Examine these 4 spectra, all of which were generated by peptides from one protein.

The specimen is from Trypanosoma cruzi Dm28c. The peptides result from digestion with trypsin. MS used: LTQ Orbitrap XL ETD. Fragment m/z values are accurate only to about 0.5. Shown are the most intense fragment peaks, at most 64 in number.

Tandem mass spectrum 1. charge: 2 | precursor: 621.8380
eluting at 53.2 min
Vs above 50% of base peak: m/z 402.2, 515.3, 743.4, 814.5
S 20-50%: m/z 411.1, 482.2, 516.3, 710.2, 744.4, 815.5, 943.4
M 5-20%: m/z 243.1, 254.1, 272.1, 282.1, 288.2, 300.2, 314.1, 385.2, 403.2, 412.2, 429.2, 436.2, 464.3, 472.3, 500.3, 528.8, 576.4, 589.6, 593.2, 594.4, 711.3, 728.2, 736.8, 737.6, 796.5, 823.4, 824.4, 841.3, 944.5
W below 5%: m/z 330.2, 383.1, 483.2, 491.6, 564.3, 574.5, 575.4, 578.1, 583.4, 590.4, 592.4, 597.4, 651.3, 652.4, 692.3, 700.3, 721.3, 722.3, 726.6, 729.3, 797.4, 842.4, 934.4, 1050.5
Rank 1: EGIEAEVINLR
Conf.: near certain
Peak assignments:
288.2	y2
402.2	y3
515.3	y4
743.4	y6
814.5	y7
943.4	y8
528.8	y9²⁺
300.2	b3
429.2	b4
500.3	b5
728.2	b7
841.3	b8
385.2	y3-NH3
597.4	y5-NH3
796.5	y7-H2O
282.1	b3-H2O
411.1	b4-H2O
482.2	b5-H2O
710.2	b7-H2O
823.4	b8-H2O
1050.5	b10-H2O
272.1	a3
700.3	a7
403.2	y3 isotope
412.2	b4-H2O isotope
483.2	b5-H2O isotope
516.3	y4 isotope
711.3	b7-H2O isotope
729.3	b7 isotope
744.4	y6 isotope
815.5	y7 isotope
824.4	b8-H2O isotope
842.4	b8 isotope
944.5	y8 isotope

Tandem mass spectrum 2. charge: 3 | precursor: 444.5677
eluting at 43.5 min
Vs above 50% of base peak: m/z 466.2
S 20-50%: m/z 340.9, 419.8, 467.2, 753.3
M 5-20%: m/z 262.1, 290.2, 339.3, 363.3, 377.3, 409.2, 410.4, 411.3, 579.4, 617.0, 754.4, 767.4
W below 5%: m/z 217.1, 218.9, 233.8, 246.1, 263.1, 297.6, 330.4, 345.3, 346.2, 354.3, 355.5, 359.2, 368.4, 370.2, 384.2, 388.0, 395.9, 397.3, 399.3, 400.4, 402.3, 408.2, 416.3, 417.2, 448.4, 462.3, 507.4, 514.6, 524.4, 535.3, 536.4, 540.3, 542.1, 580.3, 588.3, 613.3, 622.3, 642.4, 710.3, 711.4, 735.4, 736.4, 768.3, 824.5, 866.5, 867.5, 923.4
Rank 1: VGQHISMIGFSR
Conf.: near certain
Peak assignments:
262.1	y2
409.2	y3
466.2	y4
290.2	y5²⁺
710.3	y6
399.3	y7²⁺
524.4	y9²⁺
588.3	y10²⁺
617.0	y11²⁺
535.3	b5
622.3	b6
753.3	b7
377.3	b7²⁺
866.5	b8
923.4	b9
462.3	b9²⁺
579.4	y5 or b11²⁺
410.4	y3 isotope
467.2	y4 isotope
536.4	b5 isotope
711.4	y6 isotope
754.4	b7 isotope
867.5	b8 isotope

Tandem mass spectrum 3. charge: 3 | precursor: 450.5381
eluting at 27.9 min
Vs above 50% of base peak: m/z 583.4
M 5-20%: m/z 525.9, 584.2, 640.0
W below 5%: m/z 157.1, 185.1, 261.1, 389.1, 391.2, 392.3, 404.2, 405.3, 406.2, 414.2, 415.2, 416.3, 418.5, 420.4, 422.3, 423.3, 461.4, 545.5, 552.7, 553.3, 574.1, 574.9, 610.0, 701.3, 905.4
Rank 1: ALDEEMERDNK
Conf.: near certain
Peak assignments:
525.9	y8²⁺
583.4	y9²⁺
640.0	y10²⁺
185.1	b2
157.1	a2

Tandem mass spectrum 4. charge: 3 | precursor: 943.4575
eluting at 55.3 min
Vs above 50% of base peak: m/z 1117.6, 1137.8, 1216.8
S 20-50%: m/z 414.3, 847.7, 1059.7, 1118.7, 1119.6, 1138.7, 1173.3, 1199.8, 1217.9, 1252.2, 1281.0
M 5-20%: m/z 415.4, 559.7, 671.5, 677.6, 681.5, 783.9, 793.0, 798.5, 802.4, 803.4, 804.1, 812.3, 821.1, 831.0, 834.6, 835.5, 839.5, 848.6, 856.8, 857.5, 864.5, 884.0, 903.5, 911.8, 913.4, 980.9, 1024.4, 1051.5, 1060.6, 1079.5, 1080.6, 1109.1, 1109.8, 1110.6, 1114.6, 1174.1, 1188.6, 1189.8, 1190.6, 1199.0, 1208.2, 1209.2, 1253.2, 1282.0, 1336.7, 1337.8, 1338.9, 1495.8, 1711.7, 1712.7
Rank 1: GPNGASAGVAAQHSQC(+57.02)FAPWYASVPGLK
Conf.: near certain
Peak assignments:
414.3	y4
671.5	y7
834.6	y8
1117.6	y10
1188.6	y11
1495.8	y13
1024.4	y18²⁺
1059.7	y19²⁺
1109.1	y20²⁺
1137.8	y21²⁺
1173.3	y22²⁺
1216.8	y23²⁺
1252.2	y24²⁺
1281.0	y25²⁺
821.1	b17²⁺
1711.7	b18
856.8	b18²⁺
1079.5	b21²⁺
1208.2	b24²⁺
559.7	b13²⁺ or y10²⁺
415.4	y4 isotope
835.5	y8 isotope
1118.7	y10 isotope
1712.7	b18 isotope

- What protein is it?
  Pyruvate dehydrogenase E1 component subunit beta (TCDM_03948, V5DIT8).

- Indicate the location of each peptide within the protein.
  ALDEEMERDNK (31-41), GPNGASAGVAAQHSQCFAPWYASVPGLK (135-162), VGQHISMIGFSR (222-233), EGIEAEVINLR (248-258).

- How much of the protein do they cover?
  Sequence coverage is 18% (62 of 347 residues).